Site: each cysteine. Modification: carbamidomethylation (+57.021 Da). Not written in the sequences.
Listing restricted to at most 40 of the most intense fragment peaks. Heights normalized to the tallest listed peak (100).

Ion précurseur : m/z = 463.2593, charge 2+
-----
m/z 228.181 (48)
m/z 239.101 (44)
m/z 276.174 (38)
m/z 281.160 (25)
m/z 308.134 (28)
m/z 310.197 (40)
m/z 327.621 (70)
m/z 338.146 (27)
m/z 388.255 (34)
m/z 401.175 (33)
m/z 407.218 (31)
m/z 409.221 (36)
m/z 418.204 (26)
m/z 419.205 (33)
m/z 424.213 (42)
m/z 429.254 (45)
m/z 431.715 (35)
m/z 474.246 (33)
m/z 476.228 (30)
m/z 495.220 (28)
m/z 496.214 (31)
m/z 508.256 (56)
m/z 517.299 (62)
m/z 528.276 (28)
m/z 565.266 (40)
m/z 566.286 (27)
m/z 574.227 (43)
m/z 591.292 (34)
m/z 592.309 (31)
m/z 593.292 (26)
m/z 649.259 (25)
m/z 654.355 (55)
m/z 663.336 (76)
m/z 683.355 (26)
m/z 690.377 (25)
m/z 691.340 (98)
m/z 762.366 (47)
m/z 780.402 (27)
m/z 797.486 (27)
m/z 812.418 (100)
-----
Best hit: IGTHEAAVK (confident)
PTMs: none; Elemental formula: C40H68N12O13; Monoisotopic mass: 924.5029 Da; Error: +1.3 ppm; Bonds covered: 4 of 8; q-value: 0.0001; Source protein: UDP-N-acetylmuramoyl-tripeptide--D-alanyl-D-alanine ligase (murF, Q57C74); Location: 281-289; Measured neutral mass: 924.504 Da; Stretches of unproven order: G2-T3, A6-K9
Matched peaks:
-----
m/z 228.181 (48) = n/a
m/z 239.101 (44) = n/a
m/z 276.174 (38) = n/a
m/z 281.160 (25) = n/a
m/z 308.134 (28) = n/a
m/z 310.197 (40) = n/a
m/z 327.621 (70) = n/a
m/z 338.146 (27) = n/a
m/z 388.255 (34) = y4+
m/z 401.175 (33) = n/a
m/z 407.218 (31) = n/a
m/z 409.221 (36) = b4+
m/z 418.204 (26) = n/a
m/z 419.205 (33) = n/a
m/z 424.213 (42) = n/a
m/z 429.254 (45) = n/a
m/z 431.715 (35) = n/a
m/z 474.246 (33) = n/a
m/z 476.228 (30) = n/a
m/z 495.220 (28) = n/a
m/z 496.214 (31) = n/a
m/z 508.256 (56) = n/a
m/z 517.299 (62) = y5+
m/z 528.276 (28) = n/a
m/z 565.266 (40) = n/a
m/z 566.286 (27) = n/a
m/z 574.227 (43) = n/a
m/z 591.292 (34) = b6-H2O+
m/z 592.309 (31) = n/a
m/z 593.292 (26) = n/a
m/z 649.259 (25) = n/a
m/z 654.355 (55) = y6+
m/z 663.336 (76) = n/a
m/z 683.355 (26) = n/a
m/z 690.377 (25) = n/a
m/z 691.340 (98) = n/a
m/z 762.366 (47) = n/a
m/z 780.402 (27) = n/a
m/z 797.486 (27) = n/a
m/z 812.418 (100) = y8+
-----

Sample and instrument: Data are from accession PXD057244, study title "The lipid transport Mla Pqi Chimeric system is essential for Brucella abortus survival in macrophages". Species: Brucella abortus. Conditions of this sample: material: cell lysate; extract: Strep-tag affinity pull-down of MpcA (MagStrep XT beads). The enzyme used for digestion was trypsin. Instrument | timsTOF Pro.